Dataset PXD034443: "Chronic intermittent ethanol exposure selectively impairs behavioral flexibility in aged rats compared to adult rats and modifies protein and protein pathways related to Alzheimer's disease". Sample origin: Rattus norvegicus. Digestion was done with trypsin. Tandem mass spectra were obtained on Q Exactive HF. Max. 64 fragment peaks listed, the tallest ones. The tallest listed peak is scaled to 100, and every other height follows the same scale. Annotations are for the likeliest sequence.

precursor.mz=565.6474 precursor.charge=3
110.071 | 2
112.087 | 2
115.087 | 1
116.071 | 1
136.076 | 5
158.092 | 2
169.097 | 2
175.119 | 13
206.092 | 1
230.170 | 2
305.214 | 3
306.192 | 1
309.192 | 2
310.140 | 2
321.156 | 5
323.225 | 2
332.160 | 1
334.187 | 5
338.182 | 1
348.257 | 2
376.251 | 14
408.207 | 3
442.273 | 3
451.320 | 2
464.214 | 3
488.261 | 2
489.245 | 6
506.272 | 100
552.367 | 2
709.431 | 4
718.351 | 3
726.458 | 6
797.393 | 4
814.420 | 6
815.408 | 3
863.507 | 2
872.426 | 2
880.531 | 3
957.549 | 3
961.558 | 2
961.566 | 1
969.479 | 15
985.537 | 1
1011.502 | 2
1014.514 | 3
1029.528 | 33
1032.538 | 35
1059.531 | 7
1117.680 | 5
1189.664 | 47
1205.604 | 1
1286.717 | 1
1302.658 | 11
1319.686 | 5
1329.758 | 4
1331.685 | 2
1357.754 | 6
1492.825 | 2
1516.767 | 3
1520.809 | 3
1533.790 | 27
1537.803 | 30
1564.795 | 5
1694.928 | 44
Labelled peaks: 112.087 is immonium R-NH3 | 136.076 is immonium Y | 158.092 is y1-NH3+ | 169.097 is PA internal | 175.119 is y1+ | 305.214 is cleaved tag | 310.140 is PPD internal | 321.156 is y2-NH3+ | 332.160 is PAY internal | 338.182 is y2+ | 348.257 is a1+ | 376.251 is b1+ | 408.207 is y7++ | 464.214 is PGPPD internal | 488.261 is y4-H2O+ | 489.245 is y4-NH3+ | 506.272 is y4+ | 709.431 is b4-NH3+ | 718.351 is y6+ | 726.458 is b4+ | 797.393 is y7-H2O+ | 815.408 is y7+ | 863.507 is b6-NH3+ | 872.426 is y8+ | 880.531 is b6+ | 969.479 is y9+ | 1189.664 is b9+ | 1205.604 is y11-NH3+ | 1286.717 is b10+ | 1302.658 is y12-NH3+ | 1319.686 is y12+ | 1329.758 is a11+ | 1357.754 is b11+ | 1492.825 is a12+ | 1520.809 is b12+ | 1694.928 is precursor+
Top hit: [TMTpro]-APPRPGPPDPAYR
Certainty: very high
Elemental formula: C71[13C]7H120N20[15N]2O20
Theoretical neutral mass: 1693.9225 Da
Error: -1.2 ppm
Backbone bonds with an ion: 9 of 12
Observed mass: 1693.920 Da
Residues whose order the peaks leave open: P2-R4, P8-D9